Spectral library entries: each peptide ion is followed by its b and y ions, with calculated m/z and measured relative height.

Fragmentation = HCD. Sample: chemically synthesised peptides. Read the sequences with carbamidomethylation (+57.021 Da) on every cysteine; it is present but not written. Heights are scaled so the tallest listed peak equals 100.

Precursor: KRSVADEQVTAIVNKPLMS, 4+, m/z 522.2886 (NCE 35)
106.050/100 y1;
237.090/19 y2;
329.188/14 b6++;
350.174/2 y3;
372.200/10 b10+++;
393.709/12 b7++;
394.720/4 y7++;
447.227/63 y4;
457.738/79 b8++;
471.304/4 b4;
507.272/44 b9++;
542.341/8 b5;
557.796/36 b10++;
575.322/22 y5;
593.315/89 b11++;
649.857/27 b12++;
650.868/5 y12++;
653.351/7 y18+++;
657.368/23 b6;
689.365/48 y6;
699.391/6 b13++;
786.410/9 b7;
788.433/33 y7;
901.518/6 y8;
914.469/18 b8;
1013.537/8 b9;
1185.622/3 b11

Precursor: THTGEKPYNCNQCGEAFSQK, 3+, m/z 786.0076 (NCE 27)
147.113/7 y1;
239.114/100 b2;
275.171/5 y2;
340.162/17 b3;
362.203/19 y3;
397.183/1 b4;
457.722/1 b8++;
463.705/2 y8++;
509.272/9 y4;
514.743/2 b9++;
526.226/6 b5;
527.735/2 y9++;
580.309/12 y5;
584.756/2 y10++;
594.759/4 b10++;
651.780/6 b11++;
654.321/6 b6;
664.772/3 y11++;
709.352/3 y6;
715.810/13 b12++;
721.793/2 y12++;
766.373/22 y7;
795.825/6 b13++;
824.336/2 b14++;
851.851/10 y14++;
888.857/6 b15++;
914.437/4 b8;
915.898/9 y15++;
924.375/7 b16++;
926.404/24 y8;
980.420/2 y16++;
997.910/6 b17++;
1008.931/26 y17++;
1028.480/3 b9;
1041.426/2 b18++;
1054.462/8 y9;
1059.454/85 y18++;
1105.455/2 b19++;
1168.505/5 y10;
1188.510/1 b10;
1302.553/2 b11;
1328.536/3 y11;
1430.612/1 b12;
1442.579/1 y12;
1702.695/4 y14

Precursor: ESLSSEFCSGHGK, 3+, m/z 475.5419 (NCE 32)
147.113/55 y1;
204.134/42 y2;
217.082/39 b2;
323.142/12 y6++;
341.193/16 y3;
396.677/34 y7++;
398.215/33 y4;
461.198/18 y8++;
485.247/60 y5;
504.714/44 y9++;
548.230/79 y10++;
645.277/100 y6;
792.346/83 y7;
921.388/24 y8;
1008.420/17 y9

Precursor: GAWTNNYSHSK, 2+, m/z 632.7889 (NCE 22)
129.066/4 b2;
147.113/4 y1;
234.145/15 y2;
315.145/19 b3;
371.204/8 y3;
416.193/13 b4;
458.236/15 y4;
475.720/11 y8++;
530.236/2 b5;
568.760/100 y9++;
604.278/7 y10++;
621.299/11 y5;
644.279/3 b6;
735.342/12 y6;
807.342/3 b7;
849.385/32 y7;
894.374/1 b8;
950.433/43 y8;
1031.433/9 b9;
1118.465/4 b10;
1136.512/6 y9

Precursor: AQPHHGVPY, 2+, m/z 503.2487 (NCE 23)
182.081/3 y1;
200.103/20 b2;
279.134/100 y2;
364.185/2 b7++;
403.701/14 y7++;
412.712/7 b8++;
571.274/1 b5;
572.283/2 y5;
628.295/2 b6;
709.342/2 y6;
727.363/99 b7;
806.394/40 y7

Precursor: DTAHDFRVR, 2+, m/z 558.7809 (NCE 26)
175.119/13 y1;
415.225/8 y6++;
425.178/3 b4;
450.744/7 y7++;
501.267/100 y8++;
540.205/28 b5;
577.357/32 y4;
692.384/5 y5;
829.443/2 y6;
843.374/3 b7;
942.443/6 b8